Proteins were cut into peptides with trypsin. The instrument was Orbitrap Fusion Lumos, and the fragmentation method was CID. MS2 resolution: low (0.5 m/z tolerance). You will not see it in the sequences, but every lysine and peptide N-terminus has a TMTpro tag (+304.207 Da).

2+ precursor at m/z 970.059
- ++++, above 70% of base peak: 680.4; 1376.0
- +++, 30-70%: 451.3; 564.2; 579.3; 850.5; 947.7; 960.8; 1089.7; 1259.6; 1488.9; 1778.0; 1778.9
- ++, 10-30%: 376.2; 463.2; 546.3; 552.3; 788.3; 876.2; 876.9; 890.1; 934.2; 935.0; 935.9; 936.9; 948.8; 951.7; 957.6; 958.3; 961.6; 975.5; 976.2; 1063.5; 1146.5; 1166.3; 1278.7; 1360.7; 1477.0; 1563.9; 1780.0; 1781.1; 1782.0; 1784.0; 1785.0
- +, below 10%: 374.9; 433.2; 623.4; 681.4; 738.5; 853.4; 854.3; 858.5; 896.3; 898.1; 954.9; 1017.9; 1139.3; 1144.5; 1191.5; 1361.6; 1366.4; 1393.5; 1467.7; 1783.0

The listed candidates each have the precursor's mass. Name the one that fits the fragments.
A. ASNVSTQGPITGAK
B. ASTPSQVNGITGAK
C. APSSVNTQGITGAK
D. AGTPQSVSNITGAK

The peptide is ASTPSQVNGITGAK (B). Series b and y, matched ions: 13 for A, 21 for B, 12 for C and 10 for D.

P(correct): 99%
Fragment assignments: y1 451.3 | y3 579.3 | y4 680.4 | y6 850.5 | y8 1063.5 | y9 1191.5 | y10 1278.7 | y11 1376.0 | y12 1477.0 | y13 1563.9 | b1 376.2 | b2 463.2 | b3 564.2 | b6 876.2 | b7 975.5 | b8 1089.7 | b9 1146.5 | b10 1259.6 | b11 1360.7 | b13 1488.9 | y1-H2O 433.2 | b3-H2O 546.3 | b6-H2O 858.5 | b7-H2O 957.6 | prec-H2O++ 960.8 | y4 13C 681.4 | b11 13C 1361.6